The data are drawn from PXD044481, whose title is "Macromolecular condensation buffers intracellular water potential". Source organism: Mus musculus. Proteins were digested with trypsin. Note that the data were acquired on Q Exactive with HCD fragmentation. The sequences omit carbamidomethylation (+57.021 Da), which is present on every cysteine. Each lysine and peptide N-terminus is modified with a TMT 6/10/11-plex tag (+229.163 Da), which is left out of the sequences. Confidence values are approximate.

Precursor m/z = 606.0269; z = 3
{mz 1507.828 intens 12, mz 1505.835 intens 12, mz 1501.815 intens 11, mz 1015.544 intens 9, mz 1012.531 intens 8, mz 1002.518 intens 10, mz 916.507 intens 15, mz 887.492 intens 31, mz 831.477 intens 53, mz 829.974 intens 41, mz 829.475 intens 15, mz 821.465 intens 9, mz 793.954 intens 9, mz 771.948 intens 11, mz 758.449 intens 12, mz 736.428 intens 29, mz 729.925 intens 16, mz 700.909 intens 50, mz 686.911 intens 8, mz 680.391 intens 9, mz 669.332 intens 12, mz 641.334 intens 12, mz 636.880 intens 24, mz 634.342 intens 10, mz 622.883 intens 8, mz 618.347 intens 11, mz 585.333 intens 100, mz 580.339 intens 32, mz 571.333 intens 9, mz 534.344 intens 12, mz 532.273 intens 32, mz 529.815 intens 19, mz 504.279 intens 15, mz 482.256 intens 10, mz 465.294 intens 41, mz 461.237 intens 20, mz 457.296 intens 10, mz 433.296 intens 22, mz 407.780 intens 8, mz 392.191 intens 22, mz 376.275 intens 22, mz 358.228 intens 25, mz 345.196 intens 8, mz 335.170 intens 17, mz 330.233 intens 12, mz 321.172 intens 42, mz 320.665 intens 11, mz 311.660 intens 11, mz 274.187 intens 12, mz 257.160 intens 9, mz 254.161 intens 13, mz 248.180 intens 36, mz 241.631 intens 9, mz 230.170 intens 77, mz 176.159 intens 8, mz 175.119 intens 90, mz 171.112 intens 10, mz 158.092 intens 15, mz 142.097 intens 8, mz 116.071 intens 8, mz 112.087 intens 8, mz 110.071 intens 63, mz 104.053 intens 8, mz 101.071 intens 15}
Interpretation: QVKDETLQAAVR
Probability: 0.99
Elemental formula: C73[13C]8H140N20[15N]2O24; Cleavages seen: 11 of 11; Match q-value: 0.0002; Source protein: Calcium-independent phospholipase A2-gamma (Pnpla8, Q8K1N1); Organism: Mus musculus; Precursor neutral mass: 1815.059 Da; Residues whose order the peaks leave open: none
Peak assignments: y1 175.119, y2 274.187, y7 758.449, y8 887.492, y9 1002.518, y10^2 680.391, y11^2 729.925, b1 358.228, b2 457.296, b3^2 407.780, b4^2 465.294, b5^2 529.815, b6^2 580.339, b7^2 636.880, b8^2 700.909, b9^2 736.428, b10^2 771.948, y1-NH3 158.092, y2-NH3 257.160, b6-H2O^2 571.333, a1 330.233, imm. Q 101.071, imm. R-NH3 112.087, tag ion 230.170